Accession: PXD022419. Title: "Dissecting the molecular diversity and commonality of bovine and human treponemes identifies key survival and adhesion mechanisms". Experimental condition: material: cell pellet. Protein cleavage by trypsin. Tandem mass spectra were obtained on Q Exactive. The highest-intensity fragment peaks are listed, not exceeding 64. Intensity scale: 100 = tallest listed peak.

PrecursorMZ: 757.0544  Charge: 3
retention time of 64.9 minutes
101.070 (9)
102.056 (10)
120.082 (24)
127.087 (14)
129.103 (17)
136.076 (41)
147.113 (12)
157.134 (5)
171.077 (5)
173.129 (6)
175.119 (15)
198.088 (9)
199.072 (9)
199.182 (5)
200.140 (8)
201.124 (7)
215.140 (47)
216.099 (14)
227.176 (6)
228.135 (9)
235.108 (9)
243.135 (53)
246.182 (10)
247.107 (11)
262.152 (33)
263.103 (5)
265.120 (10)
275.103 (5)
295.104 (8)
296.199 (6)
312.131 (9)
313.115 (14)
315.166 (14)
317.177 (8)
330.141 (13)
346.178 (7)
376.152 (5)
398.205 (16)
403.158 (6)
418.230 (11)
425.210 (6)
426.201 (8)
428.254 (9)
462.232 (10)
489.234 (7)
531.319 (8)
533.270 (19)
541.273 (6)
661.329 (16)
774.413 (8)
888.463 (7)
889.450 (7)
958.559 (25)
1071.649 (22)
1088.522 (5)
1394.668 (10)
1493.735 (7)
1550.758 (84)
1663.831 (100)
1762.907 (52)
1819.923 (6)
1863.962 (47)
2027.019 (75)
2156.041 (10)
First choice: LEYTVIGVNVAAENLQAAESR with a sodium ion in place of a proton (+21.982 Da) (unlocalised) [90%]
Observed mass: 2268.141 Da
Assignments: y16 (1663.831), y15 (1550.758), y19 (2027.019), b2 (243.135), y17 (1762.907), a2 (215.140), y18 (1863.962), Imm-Y (136.076), y2 (262.152), y5 (533.270), y6 (661.329), y1 (175.119), internal YT-H2O (247.107), y4 (462.232), internal YT (265.120), y13 (1394.668), Imm-E (102.056), Imm-Q (101.070), internal NL (228.135), y7 (774.413), internal NL-CO (200.140), internal TV (201.124), y14 (1493.735), y8 (888.463), b4-H2O (489.234), internal TV-CO (173.129)